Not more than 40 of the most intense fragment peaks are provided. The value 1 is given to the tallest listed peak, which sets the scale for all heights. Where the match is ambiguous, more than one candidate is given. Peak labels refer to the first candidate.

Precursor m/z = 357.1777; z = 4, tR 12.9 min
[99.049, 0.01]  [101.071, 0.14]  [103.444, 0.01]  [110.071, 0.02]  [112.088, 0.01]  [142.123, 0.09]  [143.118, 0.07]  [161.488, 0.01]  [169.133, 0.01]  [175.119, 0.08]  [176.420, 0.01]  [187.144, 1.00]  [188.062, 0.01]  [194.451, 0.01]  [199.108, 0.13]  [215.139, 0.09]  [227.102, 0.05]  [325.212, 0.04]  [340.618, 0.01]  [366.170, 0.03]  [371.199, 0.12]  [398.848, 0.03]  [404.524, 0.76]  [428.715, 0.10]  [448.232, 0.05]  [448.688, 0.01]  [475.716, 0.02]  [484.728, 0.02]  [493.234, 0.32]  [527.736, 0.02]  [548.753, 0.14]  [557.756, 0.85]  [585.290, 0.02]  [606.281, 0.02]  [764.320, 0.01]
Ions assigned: 175.12 -> y(1) +R, 448.23 -> y(3) +C[+57.0215]I, 585.29 -> y(4) +H, 371.20 -> y(5)++ +R, 428.72 -> y(6)++ +D, 493.23 -> y(7)++ +E, 557.76 -> y(8)++ +E, 606.28 -> y(9)++ +P, 404.52 -> y(9)+++, 215.14 -> b(2) +TI, 548.75 -> y(8)-H2O++, 187.14 -> a(2), 199.11 -> internal PE-CO, 227.10 -> internal PE, 110.07 -> imm(H), 112.09 -> imm(R-NH3)
Proposed peptide: TIPEEDRHC[+57.0215]IR - near certain
Monoisotopic mass: 1424.6830 Da | Precursor mass error: -0.9 ppm | Share of listed intensity explained: 87% | Bond coverage: 8 of 10 | Protein's organism: Homo sapiens | Measured neutral mass: 1424.682 Da

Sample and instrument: Sampled organism(s): Homo sapiens. Sample details: run type: fraction series; strain: Hep3B; material: cells; health: hepatocellular carcinoma; method: Q Exactive, data-dependent LC-MS/MS; fraction: fraction 17. These are HCD spectra.